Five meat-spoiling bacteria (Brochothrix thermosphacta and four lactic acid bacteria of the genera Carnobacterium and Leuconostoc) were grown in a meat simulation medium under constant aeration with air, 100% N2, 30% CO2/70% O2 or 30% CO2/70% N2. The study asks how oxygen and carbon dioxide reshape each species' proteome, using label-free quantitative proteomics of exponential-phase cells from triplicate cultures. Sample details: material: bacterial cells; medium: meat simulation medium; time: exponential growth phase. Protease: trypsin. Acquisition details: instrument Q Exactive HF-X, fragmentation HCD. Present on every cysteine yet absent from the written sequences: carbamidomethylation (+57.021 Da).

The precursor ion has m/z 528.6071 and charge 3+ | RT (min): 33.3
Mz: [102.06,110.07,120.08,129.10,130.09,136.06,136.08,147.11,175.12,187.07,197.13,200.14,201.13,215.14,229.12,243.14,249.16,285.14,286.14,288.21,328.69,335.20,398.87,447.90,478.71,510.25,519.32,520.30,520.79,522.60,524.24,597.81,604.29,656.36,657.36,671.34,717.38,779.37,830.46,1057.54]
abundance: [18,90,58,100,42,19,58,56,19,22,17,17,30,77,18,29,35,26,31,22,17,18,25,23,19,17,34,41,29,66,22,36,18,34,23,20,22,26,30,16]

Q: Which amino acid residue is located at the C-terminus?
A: Lysine, symbol K.

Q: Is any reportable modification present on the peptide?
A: No modifications to list.

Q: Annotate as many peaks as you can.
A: a(1) at 102.06, imm(H) at 110.07, imm(F) at 120.08, y(1)-H2O at 129.10, y(1)-NH3 at 130.09, y(1) at 147.11, int LS at 201.13, a(2) at 215.14, b(2) at 243.14, int FH at 285.14, y(6)^2+ at 328.69, y(3) at 335.20, y(11)^3+ at 398.87, y(12)^3+ at 447.90, y(5) at 519.32, p-H2O^3+ at 522.60, b(9)-H2O^2+ at 524.24, y(11)^2+ at 597.81, y(12)^2+ at 671.34, y(10) at 1057.54

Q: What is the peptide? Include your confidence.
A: ELFHSANEHALSTK
Estimated confidence: very strong
Runners-up: nothing close